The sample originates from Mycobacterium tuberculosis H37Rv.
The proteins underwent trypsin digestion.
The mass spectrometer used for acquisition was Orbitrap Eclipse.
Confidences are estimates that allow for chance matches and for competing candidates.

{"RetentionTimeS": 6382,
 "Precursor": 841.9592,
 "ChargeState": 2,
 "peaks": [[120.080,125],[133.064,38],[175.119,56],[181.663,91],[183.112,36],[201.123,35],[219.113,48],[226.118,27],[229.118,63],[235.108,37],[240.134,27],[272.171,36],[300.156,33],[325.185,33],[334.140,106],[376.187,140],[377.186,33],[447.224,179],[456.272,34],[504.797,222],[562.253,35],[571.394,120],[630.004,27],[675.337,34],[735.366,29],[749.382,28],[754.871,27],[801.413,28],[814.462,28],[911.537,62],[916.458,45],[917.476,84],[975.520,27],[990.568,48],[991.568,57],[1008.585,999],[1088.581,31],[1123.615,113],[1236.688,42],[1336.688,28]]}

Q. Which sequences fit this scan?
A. IDFALDPPAGDIGLLR
Assignment confidence: 99%

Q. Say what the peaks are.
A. 120.08 (immonium F), 175.12 (y1), 201.12 (a2), 219.11 (int. FA), 226.12 (int. PAG), 229.12 (b2), 300.16 (int. ALD), 334.14 (int. DFA), 376.19 (b3), 447.22 (b4), 456.27 (y9^2), 504.80 (y10^2), 571.39 (y5), 675.34 (b6), 911.54 (y9), 990.57 (y10-H2O), 991.57 (y10-NH3), 1008.59 (y10), 1123.62 (y11), 1236.69 (y12)

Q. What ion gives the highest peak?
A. That peak, m/z 1008.585, is y10: the last 10 residues (PPAGDIGLLR), charge 1+.

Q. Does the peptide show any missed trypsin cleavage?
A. Count: 0.

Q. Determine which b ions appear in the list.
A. b2, b3, b4 and b6.

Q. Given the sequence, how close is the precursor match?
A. The error is 0.0 ppm relative to the theoretical m/z of 841.9592.